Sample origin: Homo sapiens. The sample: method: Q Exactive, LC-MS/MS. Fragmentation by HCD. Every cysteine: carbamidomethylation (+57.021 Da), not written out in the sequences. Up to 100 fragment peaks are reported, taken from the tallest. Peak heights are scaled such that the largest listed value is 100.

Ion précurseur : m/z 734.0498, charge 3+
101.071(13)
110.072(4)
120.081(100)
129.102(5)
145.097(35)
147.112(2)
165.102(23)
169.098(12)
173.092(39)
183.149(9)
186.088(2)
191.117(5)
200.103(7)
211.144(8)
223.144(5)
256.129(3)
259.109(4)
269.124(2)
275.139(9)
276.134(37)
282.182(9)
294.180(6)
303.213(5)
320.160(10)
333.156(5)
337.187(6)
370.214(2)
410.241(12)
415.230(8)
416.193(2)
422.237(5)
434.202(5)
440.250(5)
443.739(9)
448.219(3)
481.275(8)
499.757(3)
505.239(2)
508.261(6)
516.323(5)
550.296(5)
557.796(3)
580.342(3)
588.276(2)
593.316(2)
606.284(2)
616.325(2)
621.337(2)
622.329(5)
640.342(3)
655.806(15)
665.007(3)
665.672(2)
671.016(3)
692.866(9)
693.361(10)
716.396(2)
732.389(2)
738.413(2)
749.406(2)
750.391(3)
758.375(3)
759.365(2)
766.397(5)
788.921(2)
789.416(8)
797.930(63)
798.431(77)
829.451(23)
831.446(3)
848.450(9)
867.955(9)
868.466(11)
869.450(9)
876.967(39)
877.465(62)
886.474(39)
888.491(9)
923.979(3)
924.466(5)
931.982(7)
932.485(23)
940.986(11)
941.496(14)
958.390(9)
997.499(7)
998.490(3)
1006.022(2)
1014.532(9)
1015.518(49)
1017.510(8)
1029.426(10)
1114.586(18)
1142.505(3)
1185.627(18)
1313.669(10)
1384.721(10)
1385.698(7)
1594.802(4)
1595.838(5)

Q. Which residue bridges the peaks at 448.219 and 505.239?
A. Gap: 57.020 | Match: glycine (G) | Residue mass: 57.021

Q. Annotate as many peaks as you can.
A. y1 +K at 147.112 | y2 +R at 303.213 | y4 +NV at 516.323 | y6 +SE at 732.389 | y7 +P at 829.451 | y7^2 at 415.230 | y8 +G at 886.474 | y8^2 at 443.739 | y9^2 +E at 508.261 | y10 +V at 1114.586 | y10^2 at 557.796 | y11^2 +A at 593.316 | y12 +Q at 1313.669 | y13 +A at 1384.721 | y13^2 at 692.866 | y14^2 +L at 749.406 | y15^2 +P at 797.930 | y16^2 +T at 848.450 | y17^2 +G at 876.967 | y18^2 +Q at 940.986 | y19^2 +F at 1014.532 | b2 +TA at 173.092 | b3 +F at 320.160 | b4 +Q at 448.219 | b5 +G at 505.239 | b6 +T at 606.284 | b10 at 1015.518 | b12 +AV at 1185.627 | y1-H2O at 129.102 | y8-H2O at 868.466 | y15-H2O^2 at 788.921 | y15-NH3^2 at 789.416 | y17-H2O^2 at 867.955 | y18-H2O^2 at 931.982 | y18-NH3^2 at 932.485 | y19-NH3^2 at 1006.022 | b6-H2O at 588.276 | b9-H2O at 869.450 | b10-H2O at 997.499 | b10-NH3 at 998.490 | a2 at 145.097 | internal-PL-CO at 183.149 | internal-QG at 186.088 | internal-AQ at 200.103 | internal-PL at 211.144 | internal-GTP at 256.129 | internal-FQ at 276.134 | internal-PLA at 282.182 | internal-FQG at 333.156 | internal-PLAQ at 410.241 | internal-FQGT at 434.202 | internal-PLAQA at 481.275 | internal-PLAQAV at 580.342 | Q immonium at 101.071 | F immonium at 120.081 | y15^2 M+1 at 798.431 | y17^2 M+1 at 877.465 | y18^2 M+1 at 941.496

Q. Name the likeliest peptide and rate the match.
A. TAFQGTPLAQAVEGPSENVRK, probability 99%

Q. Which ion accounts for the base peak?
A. At m/z 120.081: F immonium, corresponding to the immonium ion of phenylalanine.

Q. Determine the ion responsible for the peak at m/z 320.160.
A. Assignment for m/z 320.160: b3, i.e. the first 3 residues (TAF), charge 1+.

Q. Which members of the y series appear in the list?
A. y1, y2, y4, y6, y7, y8, y9, y10, y11, y12, y13, y14, y15, y16, y17, y18 and y19.